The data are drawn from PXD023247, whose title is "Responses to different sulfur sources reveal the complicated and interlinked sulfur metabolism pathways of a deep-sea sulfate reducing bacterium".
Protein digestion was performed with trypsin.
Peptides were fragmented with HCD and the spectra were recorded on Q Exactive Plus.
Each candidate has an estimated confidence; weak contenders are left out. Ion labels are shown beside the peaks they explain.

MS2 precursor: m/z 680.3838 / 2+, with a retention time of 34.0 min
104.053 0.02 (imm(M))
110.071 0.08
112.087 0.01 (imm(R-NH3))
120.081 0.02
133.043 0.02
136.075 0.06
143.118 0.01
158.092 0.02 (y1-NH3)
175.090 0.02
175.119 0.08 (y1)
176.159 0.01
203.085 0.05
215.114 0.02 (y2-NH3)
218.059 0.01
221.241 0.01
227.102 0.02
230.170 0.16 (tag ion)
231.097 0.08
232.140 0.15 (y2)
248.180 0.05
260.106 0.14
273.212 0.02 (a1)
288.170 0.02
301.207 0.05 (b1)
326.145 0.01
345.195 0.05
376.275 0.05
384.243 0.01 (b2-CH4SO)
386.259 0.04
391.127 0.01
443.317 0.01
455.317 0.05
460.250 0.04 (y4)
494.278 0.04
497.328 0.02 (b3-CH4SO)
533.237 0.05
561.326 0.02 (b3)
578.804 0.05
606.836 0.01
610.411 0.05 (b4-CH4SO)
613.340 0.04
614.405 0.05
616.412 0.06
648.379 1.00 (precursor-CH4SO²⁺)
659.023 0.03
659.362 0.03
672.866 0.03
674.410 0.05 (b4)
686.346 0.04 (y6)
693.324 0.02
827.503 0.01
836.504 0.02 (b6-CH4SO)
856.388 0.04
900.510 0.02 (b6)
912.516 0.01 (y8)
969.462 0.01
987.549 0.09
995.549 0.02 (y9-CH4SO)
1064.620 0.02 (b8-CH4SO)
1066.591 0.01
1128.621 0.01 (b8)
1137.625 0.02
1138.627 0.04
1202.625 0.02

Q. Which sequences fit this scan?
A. (+229.16)-AM(+15.99)LLPEVEGR 90%

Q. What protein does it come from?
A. Alpha-2-macroglobulin family protein (E8L03_03960, A0ABX6NE97), residues 1126 to 1135 (not unique: other genes encoding it, 1).

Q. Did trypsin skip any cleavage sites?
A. No, none.